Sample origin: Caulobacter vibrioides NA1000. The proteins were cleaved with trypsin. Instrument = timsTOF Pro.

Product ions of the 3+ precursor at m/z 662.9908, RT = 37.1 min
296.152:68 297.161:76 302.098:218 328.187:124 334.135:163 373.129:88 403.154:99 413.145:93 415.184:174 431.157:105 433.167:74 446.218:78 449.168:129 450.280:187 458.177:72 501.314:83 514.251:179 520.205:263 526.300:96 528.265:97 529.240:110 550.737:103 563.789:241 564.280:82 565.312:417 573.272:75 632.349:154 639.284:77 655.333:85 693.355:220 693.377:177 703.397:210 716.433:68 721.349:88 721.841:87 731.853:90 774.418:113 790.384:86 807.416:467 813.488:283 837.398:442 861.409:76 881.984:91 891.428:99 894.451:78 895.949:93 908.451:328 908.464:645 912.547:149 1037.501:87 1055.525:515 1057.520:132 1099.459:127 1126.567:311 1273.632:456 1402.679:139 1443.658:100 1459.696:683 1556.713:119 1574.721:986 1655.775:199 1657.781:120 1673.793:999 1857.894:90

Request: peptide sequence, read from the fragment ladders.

The 3+ precursor at m/z 662.9908 corresponds to a neutral mass of 1985.951 Da.

y ions in order from the C-terminus, measured from water plus a proton (19.018):
y ion 450.280: +431.262 = a stretch of undetermined residues
y ion 565.312: +115.032 = D
y ion 693.377: +128.065 = Q
y ion 807.416: +114.039 = N
y ion 908.464: +101.048 = T
y ion 1055.525: +147.061 = F
y ion 1126.567: +71.042 = A
y ion 1273.632: +147.065 = F
y ion 1402.679: +129.047 = E
y ion 1459.696: +57.017 = G
y ion 1574.721: +115.025 = D
y ion 1673.793: +99.072 = V
From the final y ion to the whole peptide (MH+): 313.16 = a stretch of undetermined residues

b ions read from the N-terminal end; the starting point is a proton (1.007):
b ion 528.265: +527.258 = a stretch of undetermined residues
b ion 861.409: +333.144 = a gap that may be F + W (this step gives no order)

Reading, N- to C-terminus: (313.16 Da)VDGEFAFTNQD(431.262 Da) (unresolved stretches are given as masses).

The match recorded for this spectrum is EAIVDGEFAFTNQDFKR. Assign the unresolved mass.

- EAI: calculated 313.164, observed 313.16
- FKR: calculated 431.264, observed 431.262
The whole peptide comes to 1985.948 Da, against 1985.951 measured.

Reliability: very high, 99%
Identified fragments: 302.098 int(DGE), 328.187 int(IVD), 446.218 y7-NH3(2+), 449.168 int(DGEF), 450.280 y3, 528.265 b5, 563.789 y9(2+), 565.312 y4, 693.377 y5, 721.349 y12-H2O(2+), 721.841 y12-NH3(2+), 790.384 y6-NH3, 807.416 y6, 837.398 y14(2+), 861.409 b8, 891.428 y7-NH3, 908.464 y7, 1037.501 y8-H2O, 1055.525 y8, 1126.567 y9, 1273.632 y10, 1402.679 y11, 1459.696 y12, 1556.713 y13-H2O, 1574.721 y13, 1655.775 y14-H2O, 1673.793 y14, 1857.894 y16